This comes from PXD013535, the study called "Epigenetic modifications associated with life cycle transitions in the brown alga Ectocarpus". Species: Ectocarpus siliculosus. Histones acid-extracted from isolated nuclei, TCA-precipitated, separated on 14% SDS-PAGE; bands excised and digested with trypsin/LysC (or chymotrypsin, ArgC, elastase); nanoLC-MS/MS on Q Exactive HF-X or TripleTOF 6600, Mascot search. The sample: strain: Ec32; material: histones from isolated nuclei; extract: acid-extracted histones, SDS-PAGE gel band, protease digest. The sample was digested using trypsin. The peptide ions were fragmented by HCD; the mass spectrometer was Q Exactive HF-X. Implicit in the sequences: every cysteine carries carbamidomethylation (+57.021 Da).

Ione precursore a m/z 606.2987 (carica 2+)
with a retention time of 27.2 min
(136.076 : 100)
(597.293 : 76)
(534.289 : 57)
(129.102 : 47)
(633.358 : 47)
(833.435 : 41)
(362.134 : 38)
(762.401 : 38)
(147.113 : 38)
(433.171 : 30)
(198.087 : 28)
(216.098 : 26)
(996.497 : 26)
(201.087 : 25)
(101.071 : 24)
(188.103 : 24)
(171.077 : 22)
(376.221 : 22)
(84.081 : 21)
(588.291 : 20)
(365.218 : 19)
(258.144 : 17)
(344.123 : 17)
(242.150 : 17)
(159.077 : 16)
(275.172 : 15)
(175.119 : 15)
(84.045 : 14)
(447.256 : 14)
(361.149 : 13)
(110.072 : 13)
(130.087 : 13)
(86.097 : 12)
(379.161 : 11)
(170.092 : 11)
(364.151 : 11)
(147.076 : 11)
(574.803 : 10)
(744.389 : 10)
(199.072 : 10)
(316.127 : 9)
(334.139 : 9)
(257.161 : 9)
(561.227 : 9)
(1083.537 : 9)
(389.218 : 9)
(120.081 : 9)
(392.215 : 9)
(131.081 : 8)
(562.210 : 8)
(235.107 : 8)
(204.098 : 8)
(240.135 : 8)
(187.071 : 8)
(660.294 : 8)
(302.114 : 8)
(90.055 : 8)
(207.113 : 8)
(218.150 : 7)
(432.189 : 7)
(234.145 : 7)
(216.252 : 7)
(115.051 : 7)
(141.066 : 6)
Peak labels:
  136.076 imm Y
  597.293 parent-H2O^2
  534.289 y5
  129.102 y1-H2O
  633.358 y6
  833.435 y8
  362.134 b3-NH3
  762.401 y7
  147.113 y1
  433.171 b4-NH3
  198.087 b2-H2O
  216.098 b2
  996.497 y9
  201.087 int AE
  101.071 a1
  188.103 a2
  376.221 y3
  84.081 imm K-NH3
  258.144 y2-NH3
  159.077 int SA
  275.172 y2
  84.045 imm E-H2O
  447.256 y4
  361.149 b3-H2O
  130.087 y1-NH3
  379.161 b3
  364.151 int YAE
  744.389 y7-H2O
  199.072 b2-NH3
  257.161 y2-H2O
  561.227 b5-H2O
  1083.537 y10
  131.081 int SA-CO
  562.210 b5-NH3
  235.107 int YA
  660.294 b6-H2O
  207.113 int YA-CO
  432.189 b4-H2O
  141.066 int SA-H2O
Sequence: QSYAEVSATQK (firm, 99%)
Formula: C51H82N14O20
Calculated monoisotopic mass: 1210.5830 Da
Precursor mass error: -0.1 ppm
Share of listed intensity explained: 77%
Backbone bonds with an ion: 10 of 10
Protein: Probable membrane-associated 30 kDa protein, chloroplast (Esi_0211_0017, D7FR71)
Protein's organism: Ectocarpus siliculosus
Residues the ladder does not order: none